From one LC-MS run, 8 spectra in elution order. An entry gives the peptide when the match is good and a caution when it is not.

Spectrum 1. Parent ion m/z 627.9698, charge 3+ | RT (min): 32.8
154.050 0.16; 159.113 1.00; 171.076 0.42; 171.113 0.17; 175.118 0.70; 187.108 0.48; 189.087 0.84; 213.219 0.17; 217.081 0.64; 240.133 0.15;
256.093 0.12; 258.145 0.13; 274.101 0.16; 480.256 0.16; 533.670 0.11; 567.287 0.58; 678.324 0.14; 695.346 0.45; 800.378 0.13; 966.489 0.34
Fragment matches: 175.118 (y1), 480.256 (y4), 567.287 (y5), 695.346 (y6), 966.489 (y9), 217.081 (b2), 274.101 (b3), 678.324 (y6-NH3), 256.093 (b3-H2O), 189.087 (a2)
Best match: SEGAEQKADGTIQSGTFR
Certainty: 90%
Alternatives: none found
Mods: none

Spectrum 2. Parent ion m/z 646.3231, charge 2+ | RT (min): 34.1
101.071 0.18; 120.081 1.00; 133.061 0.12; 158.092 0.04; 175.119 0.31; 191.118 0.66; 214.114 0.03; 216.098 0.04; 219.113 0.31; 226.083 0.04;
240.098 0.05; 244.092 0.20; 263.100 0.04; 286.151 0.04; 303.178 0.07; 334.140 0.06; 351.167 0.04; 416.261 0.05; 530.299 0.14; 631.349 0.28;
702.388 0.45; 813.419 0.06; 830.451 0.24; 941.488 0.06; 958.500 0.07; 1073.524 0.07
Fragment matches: 175.119 (y1), 303.178 (y2), 416.261 (y3), 530.299 (y4), 631.349 (y5), 702.388 (y6), 830.451 (y7), 958.500 (y8), 1073.524 (y9), 219.113 (b2), 334.140 (b3), 158.092 (y1-NH3), 286.151 (y2-NH3), 813.419 (y7-NH3), 941.488 (y8-NH3), 191.118 (a2), 216.098 (internal-TN), 244.092 (internal-DQ), 263.100 (internal-FD), 101.071 (Imm-Q), 120.081 (Imm-F)
Best match: AFDQQATNLQR
Certainty: 99%
Alternatives: none found
Mods: none

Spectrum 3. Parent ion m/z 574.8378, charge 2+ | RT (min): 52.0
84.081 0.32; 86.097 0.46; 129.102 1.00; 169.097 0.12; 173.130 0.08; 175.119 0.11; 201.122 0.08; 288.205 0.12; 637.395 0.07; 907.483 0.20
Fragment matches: 175.119 (y1), 288.205 (y2), 907.483 (y7), 84.081 (Imm-K-NH3), 86.097 (Imm-L/I)
Best match: LKDVLYEIR
Certainty: 90%
Alternatives: none found
Mods: none

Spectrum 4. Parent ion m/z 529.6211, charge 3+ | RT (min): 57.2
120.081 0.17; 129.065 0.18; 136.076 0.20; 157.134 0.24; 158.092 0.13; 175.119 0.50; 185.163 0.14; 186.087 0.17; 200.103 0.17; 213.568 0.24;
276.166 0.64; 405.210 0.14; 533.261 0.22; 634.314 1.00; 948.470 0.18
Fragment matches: 175.119 (y1), 276.166 (y2), 405.210 (y3), 533.261 (y4), 634.314 (y5), 948.470 (y9), 200.103 (b2), 158.092 (y1-NH3), 129.065 (internal-AG), 186.087 (internal-AGG)
Best match: QAAILAAGGSITQETR
Certainty: 90%
Alternatives: none found
Mods: none

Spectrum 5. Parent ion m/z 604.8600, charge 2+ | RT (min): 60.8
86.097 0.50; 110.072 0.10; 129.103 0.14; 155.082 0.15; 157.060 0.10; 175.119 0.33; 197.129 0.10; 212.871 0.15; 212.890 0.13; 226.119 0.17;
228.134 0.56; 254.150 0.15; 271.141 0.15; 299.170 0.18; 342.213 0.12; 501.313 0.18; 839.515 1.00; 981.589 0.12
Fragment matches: 175.119 (y1), 501.313 (y5), 839.515 (y8), 981.589 (y10), 228.134 (b3), 299.170 (b4), 226.119 (internal-PQ), 86.097 (Imm-L/I)
Best match: AGVAAPQIGVGLR
Certainty: 90%
Alternatives: none found
Mods: none

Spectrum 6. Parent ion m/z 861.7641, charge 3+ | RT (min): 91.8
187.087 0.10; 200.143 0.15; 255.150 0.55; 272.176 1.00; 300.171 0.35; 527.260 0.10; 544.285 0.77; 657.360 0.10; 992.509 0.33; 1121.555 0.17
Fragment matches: 544.285 (y5), 657.360 (y6), 992.509 (y9), 1121.555 (y10), 300.171 (b2), 527.260 (y5-NH3), 272.176 (a2)
Best match: WIAASLGYDEDKIEFTSIPSANR
Certainty: 60%
Alternatives: none found

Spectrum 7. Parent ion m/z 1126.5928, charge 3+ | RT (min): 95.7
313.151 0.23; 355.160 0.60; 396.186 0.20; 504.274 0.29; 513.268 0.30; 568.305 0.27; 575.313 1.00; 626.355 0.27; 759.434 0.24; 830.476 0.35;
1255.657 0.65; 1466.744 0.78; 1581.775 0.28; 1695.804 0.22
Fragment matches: 504.274 (y5), 575.313 (y6), 759.434 (y8), 830.476 (y9), 1255.657 (y13), 1466.744 (y15), 1581.775 (y16), 1695.804 (y17), 568.305 (b6-H2O), 313.151 (internal-PTN), 355.160 (internal-PEQ)
Best match: QVTASVPTNTVIISATVNDPNPEQAAAIANSVGK
Certainty: 60%
Alternatives: none found

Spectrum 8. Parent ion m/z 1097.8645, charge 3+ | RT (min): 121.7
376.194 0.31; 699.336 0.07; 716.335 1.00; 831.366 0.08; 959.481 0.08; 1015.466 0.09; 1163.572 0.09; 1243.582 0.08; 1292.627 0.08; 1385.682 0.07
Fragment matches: 376.194 (y4), 716.335 (y7), 831.366 (y8), 1015.466 (y10), 1243.582 (y12), 1385.682 (y14), 699.336 (b6), 959.481 (b8), 1163.572 (b10), 1292.627 (b11)
Best match: IRENADLFGFELTGDEVAAIDALDPQDGSGR
Certainty: 90%
Alternatives: none found
Mods: none

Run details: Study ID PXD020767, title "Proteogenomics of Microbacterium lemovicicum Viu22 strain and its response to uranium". The sample derives from Microbacterium sp. LEw-1055. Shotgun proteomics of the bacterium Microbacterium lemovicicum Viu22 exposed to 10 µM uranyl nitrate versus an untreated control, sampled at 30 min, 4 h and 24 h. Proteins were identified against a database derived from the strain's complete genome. The enzyme used for digestion was trypsin. Acquisition was done on Q Exactive HF.